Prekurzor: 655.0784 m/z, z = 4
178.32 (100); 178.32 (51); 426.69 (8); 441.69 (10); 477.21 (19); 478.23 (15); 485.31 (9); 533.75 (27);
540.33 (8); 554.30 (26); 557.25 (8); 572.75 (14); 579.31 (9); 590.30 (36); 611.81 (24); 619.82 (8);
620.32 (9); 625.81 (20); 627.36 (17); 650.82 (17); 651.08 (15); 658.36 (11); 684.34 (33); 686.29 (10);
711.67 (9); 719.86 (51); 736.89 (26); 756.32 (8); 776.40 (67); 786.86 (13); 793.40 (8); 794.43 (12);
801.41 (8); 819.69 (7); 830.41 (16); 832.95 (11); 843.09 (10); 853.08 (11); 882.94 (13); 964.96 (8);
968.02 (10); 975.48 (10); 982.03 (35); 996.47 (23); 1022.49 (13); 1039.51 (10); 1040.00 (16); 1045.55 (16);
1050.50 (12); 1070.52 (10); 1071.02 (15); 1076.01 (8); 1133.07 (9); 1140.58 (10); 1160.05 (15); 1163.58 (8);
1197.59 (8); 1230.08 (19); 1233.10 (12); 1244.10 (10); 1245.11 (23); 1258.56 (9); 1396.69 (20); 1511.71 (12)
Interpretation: HAEAMENVALLAEDELTHSAAPLGK (very strong)
PTMs: none
Monoisotopic mass: 2616.2854 Da
Precursor error: -0.3 ppm
Intensity explained: 47%
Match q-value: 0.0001
Order not shown by the fragments: H1-E3, A4-M5, N7-V8, E15-H18, A21-K25
Peak identities: 485.31 -> y5+; 619.82 -> y12++; 684.34 -> y13++; 719.86 -> y14++; 776.40 -> y15++; 832.95 -> y16++; 579.31 -> y17+++; 1140.58 -> y22++; 540.33 -> z6+; 627.36 -> z7+; 554.30 -> z11++; 611.81 -> z12++; 441.69 -> b8++; 477.21 -> b9++; 533.75 -> b10++; 590.30 -> b11++; 625.81 -> b12++; 711.67 -> b20+++; 557.25 -> c5+; 686.29 -> c6+; 1396.69 -> c13+; 1511.71 -> c14+; 996.47 -> c18++; 1040.00 -> c19++; 650.82 -> prec-NH3++++; 620.32 -> y12++ 13C; 651.08 -> prec-NH3++++ 13C

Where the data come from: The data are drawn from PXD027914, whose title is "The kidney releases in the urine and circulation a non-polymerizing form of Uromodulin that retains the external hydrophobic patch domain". Sample details: organism: Homo sapiens; method: Orbitrap Fusion Lumos, trypsin digest, EThcD. The digestion used trypsin. MS/MS fragmentation: EThcD.